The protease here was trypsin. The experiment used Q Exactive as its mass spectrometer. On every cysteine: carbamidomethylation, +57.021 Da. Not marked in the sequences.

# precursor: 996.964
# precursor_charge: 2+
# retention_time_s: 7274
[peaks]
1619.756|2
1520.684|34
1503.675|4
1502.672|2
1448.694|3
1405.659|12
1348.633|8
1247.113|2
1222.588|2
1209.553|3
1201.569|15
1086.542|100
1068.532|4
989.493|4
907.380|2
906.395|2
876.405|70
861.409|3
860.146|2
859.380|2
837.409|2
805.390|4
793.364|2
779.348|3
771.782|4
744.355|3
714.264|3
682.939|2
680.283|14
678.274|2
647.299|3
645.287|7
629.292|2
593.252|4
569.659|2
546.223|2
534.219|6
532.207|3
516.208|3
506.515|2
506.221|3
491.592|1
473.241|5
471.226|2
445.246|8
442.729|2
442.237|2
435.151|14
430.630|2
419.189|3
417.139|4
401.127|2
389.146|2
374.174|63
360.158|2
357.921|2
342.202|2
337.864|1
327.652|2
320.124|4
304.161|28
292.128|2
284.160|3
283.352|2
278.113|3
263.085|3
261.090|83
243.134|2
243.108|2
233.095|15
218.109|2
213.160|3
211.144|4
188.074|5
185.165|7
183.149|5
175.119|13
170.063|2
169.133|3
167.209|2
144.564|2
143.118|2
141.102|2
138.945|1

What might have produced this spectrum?
MELVN[+0.9840]GFDPLPVSSSDER [very strong]

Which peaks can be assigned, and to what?
y1 175.119
int(PL-CO) 183.149
int(LV-CO) 185.165
int(PL) 211.144
int(LV) 213.160
a2 233.095
int(EL) 243.134
b2 261.090
int(PVS) 284.160
y2 304.161
int(N[+0.9840]GF) 320.124
int(ELV) 342.202
int(FDP) 360.158
b3 374.174
y3 419.189
int(N[+0.9840]GFD) 435.151
a4 445.246
b4 473.241
y4 506.221
y5 593.252
b6 645.287
y6 680.283
y7 779.348
y8-NH3 859.380
y8 876.405
b8 907.380
y9 989.493
y10-H2O 1068.532
y10 1086.542
y11 1201.569
y12 1348.633
y13 1405.659
y14-H2O 1502.672
y14 1520.684
y15 1619.756

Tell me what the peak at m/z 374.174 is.
The identity of the m/z 374.174 peak is b3: the first 3 residues (MEL), charge 1+.

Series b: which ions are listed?
b2, b3, b4, b6 and b8.